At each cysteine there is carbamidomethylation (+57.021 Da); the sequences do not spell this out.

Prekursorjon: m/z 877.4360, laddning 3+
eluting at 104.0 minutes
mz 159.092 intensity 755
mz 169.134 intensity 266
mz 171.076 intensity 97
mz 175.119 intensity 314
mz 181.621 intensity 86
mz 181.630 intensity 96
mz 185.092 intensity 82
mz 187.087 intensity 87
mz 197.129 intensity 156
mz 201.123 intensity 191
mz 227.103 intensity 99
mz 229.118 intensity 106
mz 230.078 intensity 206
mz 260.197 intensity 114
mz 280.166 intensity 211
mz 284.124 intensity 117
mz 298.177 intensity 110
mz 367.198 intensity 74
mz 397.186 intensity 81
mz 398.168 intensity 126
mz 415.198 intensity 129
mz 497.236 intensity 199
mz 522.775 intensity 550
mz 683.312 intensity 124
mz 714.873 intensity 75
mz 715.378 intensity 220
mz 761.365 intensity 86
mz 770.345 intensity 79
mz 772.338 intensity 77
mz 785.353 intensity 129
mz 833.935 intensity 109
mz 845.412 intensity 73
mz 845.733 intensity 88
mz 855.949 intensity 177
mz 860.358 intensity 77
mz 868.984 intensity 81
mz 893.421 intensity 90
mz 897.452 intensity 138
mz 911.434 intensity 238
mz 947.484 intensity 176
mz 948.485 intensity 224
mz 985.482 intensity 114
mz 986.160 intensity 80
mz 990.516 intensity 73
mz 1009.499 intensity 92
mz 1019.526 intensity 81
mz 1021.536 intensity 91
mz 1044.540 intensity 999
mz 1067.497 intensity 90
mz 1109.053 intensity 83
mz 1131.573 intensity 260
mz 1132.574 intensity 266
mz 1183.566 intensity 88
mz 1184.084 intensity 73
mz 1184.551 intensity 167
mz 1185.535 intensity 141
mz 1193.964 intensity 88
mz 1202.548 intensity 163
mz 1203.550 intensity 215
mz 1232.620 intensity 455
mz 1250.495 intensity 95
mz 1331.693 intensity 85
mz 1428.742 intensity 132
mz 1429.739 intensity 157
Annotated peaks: 260.197 y2 +LK | 947.484 y8 | 1044.540 y9 +P | 522.775 y9(2+) | 1131.573 y10 +S | 1232.620 y11 +T | 1331.693 y12 +V | 1428.742 y13 +P | 714.873 y13(2+) | 229.118 b2 +EV | 415.198 b3 +W | 911.434 b8 | 1202.548 b11 +FGS | 397.186 b3-H2O | 893.421 b8-H2O | 201.123 a2 | 169.134 internal-PV-CO | 185.092 internal-SP | 197.129 internal-PV | 227.103 internal-PE | 280.166 internal-PVT-H2O | 284.124 internal-PEG | 298.177 internal-PVT | 398.168 internal-PEGN | 497.236 internal-PEGNV | 159.092 Imm-W | 1132.574 y10 iso1 | 1203.550 b11 iso1 | 1429.739 y13 iso1
Leading candidate: EVWPEGNVFGSPVTSPGEEMQLLK
Est. probability: 90%
Alternatives: nothing close
Mods: none
Calculated mass: 2629.2734 Da
Mass error: +4.8 ppm
Matched intensity: 62%
Bonds covered: 10 of 23
Neutral mass: 2629.286 Da

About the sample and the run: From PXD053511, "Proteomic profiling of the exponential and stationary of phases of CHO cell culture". Taxon: Cricetulus griseus. The proteins had been digested by trypsin. MS2 spectra: HCD, acquired on Orbitrap Eclipse.